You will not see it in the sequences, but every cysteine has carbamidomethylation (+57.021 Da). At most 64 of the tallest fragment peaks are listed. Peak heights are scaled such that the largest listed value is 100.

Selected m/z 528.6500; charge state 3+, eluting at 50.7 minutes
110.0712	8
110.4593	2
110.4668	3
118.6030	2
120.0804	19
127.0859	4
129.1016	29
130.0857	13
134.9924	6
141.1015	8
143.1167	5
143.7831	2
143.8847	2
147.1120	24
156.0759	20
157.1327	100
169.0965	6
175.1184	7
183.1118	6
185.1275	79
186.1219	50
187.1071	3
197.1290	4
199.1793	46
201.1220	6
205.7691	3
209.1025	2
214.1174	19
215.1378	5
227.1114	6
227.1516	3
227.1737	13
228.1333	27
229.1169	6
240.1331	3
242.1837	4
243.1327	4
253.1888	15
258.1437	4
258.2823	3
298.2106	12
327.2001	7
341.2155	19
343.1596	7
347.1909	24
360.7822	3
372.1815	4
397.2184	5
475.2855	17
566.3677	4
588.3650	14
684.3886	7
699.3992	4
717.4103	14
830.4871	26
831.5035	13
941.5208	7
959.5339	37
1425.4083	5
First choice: IALLNVELELKAEK at M+1 [strong]
Elemental formula: C72H127N17O22
Monoisotopic mass: 1581.9342 Da
Species: Homo sapiens
Measured neutral mass: 1582.928 Da (M+1 peak)
Explained peaks:
y_1-H2O	129.1016
y_1-NH3	130.0857
y_1	147.1120
a_2	157.1327
b_2	185.1275
NV-CO internal	186.1219
LL-CO internal	199.1793
VE-CO internal	201.1220
NV internal	214.1174
EL-CO internal	215.1378
LL internal	227.1737
LN internal	228.1333
VE internal	229.1169
LK internal	242.1837
EL internal	243.1327
y_2-H2O	258.1437
b_3	298.2106
LNV internal	327.2001
LLN internal	341.2155
NVE internal	343.1596
y_3	347.1909
y_4	475.2855
y_5	588.3650
y_6-H2O	699.3992
y_6	717.4103
y_7	830.4871
y_8-H2O	941.5208
y_8	959.5339

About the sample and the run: Organism(s): Homo sapiens. Protein cleavage by trypsin. Ion dissociation was performed by HCD.